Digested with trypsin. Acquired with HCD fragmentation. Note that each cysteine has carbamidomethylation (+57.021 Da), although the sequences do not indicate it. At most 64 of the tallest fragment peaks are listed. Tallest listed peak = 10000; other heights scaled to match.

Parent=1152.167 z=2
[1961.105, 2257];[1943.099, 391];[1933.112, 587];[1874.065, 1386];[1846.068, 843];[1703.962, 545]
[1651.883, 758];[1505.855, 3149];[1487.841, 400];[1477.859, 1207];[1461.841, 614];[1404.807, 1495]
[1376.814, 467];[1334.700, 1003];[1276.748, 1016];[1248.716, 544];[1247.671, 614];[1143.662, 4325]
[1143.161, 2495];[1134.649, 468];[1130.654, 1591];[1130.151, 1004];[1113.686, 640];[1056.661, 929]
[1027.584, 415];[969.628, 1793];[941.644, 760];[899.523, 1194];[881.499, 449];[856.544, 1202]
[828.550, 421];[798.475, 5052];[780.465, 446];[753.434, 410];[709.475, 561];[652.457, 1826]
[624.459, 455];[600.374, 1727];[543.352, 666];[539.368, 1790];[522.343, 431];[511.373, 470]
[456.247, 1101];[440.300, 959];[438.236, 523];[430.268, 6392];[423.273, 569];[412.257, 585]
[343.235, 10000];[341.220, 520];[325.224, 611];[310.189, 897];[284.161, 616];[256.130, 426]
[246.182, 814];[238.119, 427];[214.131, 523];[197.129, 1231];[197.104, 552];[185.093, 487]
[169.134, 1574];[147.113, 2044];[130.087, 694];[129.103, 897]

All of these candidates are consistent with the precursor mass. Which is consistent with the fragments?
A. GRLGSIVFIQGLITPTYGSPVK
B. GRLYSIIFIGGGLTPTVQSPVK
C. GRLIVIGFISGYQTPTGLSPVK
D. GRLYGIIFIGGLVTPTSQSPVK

C (GRLIVIGFISGYQTPTGLSPVK).

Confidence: 0.99
Ion assignments:
y1-H2O 129.10
y1-NH3 130.09
y1 147.11
int. PV-CO 169.13
int. SP 185.09
b2-NH3 197.10
int. PV 197.13
b2 214.13
int. PTG-H2O 238.12
y2 246.18
int. PTG 256.13
int. SPV 284.16
b3-NH3 310.19
y3-H2O 325.22
y3 343.24
y4-H2O 412.26
b4-NH3 423.27
y4 430.27
b4 440.30
int. PTGLS 456.25
a5 511.37
b5-NH3 522.34
b5 539.37
y5 543.35
y6 600.37
a6 624.46
b6 652.46
b7 709.48
b14++ 753.43
y8-H2O 780.47
y8 798.48
a8 828.55
b8 856.54
y9 899.52
b9 969.63
y10 1027.58
b10 1056.66
b11 1113.69
prec-H2O++ 1143.16
prec-NH3++ 1143.66
y12 1247.67
b12 1276.75
y13 1334.70
a13 1376.81
b13 1404.81
a14 1477.86
b14-H2O 1487.84
b14 1505.86
y16 1651.88
b16 1703.96
a18 1846.07
b18 1874.07
a19 1933.11
b19-H2O 1943.10
b19 1961.11